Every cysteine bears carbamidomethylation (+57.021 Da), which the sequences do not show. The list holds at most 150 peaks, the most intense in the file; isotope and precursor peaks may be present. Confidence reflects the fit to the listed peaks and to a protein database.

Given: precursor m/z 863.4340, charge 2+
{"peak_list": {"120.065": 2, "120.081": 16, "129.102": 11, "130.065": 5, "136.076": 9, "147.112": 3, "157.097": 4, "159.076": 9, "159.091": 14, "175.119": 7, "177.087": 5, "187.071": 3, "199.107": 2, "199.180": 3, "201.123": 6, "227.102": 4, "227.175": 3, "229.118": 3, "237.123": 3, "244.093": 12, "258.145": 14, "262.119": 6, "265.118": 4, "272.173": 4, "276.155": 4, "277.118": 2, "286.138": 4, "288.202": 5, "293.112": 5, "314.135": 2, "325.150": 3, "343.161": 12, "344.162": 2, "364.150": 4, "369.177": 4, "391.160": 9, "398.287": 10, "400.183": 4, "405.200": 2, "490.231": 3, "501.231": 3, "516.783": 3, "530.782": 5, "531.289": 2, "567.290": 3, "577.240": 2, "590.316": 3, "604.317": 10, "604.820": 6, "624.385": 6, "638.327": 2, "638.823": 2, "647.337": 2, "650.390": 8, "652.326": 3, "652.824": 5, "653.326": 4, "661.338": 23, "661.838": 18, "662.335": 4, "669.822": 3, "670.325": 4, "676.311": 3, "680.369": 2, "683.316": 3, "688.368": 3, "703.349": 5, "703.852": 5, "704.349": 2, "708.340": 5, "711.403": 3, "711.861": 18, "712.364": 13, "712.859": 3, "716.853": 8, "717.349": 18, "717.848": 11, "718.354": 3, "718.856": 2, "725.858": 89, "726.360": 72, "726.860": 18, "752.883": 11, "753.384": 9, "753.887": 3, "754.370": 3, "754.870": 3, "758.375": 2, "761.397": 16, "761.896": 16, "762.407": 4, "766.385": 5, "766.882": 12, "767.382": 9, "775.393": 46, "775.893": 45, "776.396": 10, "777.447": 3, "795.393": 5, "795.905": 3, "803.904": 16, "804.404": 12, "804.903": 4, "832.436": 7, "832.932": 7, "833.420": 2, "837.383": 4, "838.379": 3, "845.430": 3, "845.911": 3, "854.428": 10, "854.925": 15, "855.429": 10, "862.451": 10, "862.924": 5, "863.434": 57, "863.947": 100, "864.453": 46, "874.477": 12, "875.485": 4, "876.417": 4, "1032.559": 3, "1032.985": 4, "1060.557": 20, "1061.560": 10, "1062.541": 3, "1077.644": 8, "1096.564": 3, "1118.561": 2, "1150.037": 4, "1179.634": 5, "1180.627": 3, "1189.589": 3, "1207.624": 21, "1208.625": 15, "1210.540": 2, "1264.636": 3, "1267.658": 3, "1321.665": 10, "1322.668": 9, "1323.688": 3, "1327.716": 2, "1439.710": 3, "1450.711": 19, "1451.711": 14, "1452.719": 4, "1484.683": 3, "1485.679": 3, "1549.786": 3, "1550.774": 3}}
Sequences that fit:
- IKRPESYWFNEVGT | secure, 99%
Formula: C80H116N20O23; Mass error: +0.7 ppm; Matched intensity: 66%; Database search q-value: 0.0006; Observed mass: 1724.853 Da; Residues the ladder does not order: I1-K2, P4-E5, S6-Y7
Peak assignments:
y(1)	120.07
imm. F	120.08
internal VG-28	129.10
imm. Y	136.08
internal VG	157.10
y(2)-18	159.08
imm. W	159.09
y(2)	177.09
internal PE-28	199.11
internal EV-28	201.12
internal PE	227.10
internal EV	229.12
internal NE	244.09
y(3)-18	258.15
internal FN	262.12
y(3)	276.16
internal EVG	286.14
internal PES	314.14
internal NEV-18	325.15
internal NEV	343.16
internal NEV isotope	344.16
internal FNE	391.16
b(3)	398.29
internal NEVG	400.18
y(4)	405.20
internal FNEV	490.23
y(5)-18	501.23
b(8)^2	530.78
b(8)^2 isotope	531.29
internal WFNE	577.24
b(9)^2	604.32
b(9)^2 isotope	604.82
b(5)	624.39
b(10)-18^2	652.33
b(10)-17^2	652.82
b(10)-17^2 isotope	653.33
b(10)^2	661.34
b(10)^2 isotope	661.84
b(10)^2 2nd isotope	662.34
b(11)-18^2	716.85
b(11)-17^2	717.35
b(11)-17^2 isotope	717.85
b(11)-17^2 2nd isotope	718.35
b(11)-17^2 3rd isotope	718.86
b(11)^2	725.86
b(11)^2 isotope	726.36
b(11)^2 2nd isotope	726.86
b(12)-18^2	766.39
b(12)-17^2	766.88
b(12)-17^2 isotope	767.38
b(12)^2	775.39
b(12)^2 isotope	775.89
b(12)^2 2nd isotope	776.40
b(13)-17^2	795.39
b(13)^2	803.90
b(13)^2 isotope	804.40
b(13)^2 2nd isotope	804.90
precursor-18^2	854.43
precursor-17^2	854.93
precursor-17^2 isotope	855.43
precursor^2	863.43
b(7)	874.48
b(7) isotope	875.49
a(8)	1032.56
b(8)	1060.56
b(8) isotope	1061.56
a(9)	1179.63
a(9) isotope	1180.63
b(9)	1207.62
b(9) isotope	1208.63
b(10)	1321.67
b(10) isotope	1322.67
b(11)	1450.71
b(11) isotope	1451.71
b(11) 2nd isotope	1452.72
y(12)	1484.68
y(12) isotope	1485.68
b(12)	1549.79

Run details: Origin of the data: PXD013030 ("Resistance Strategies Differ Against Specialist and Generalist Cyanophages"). Conditions of this sample: organism: Synechococcus; treatment: uninfected. Protease for the digest: trypsin. Acquired on Q Exactive with HCD.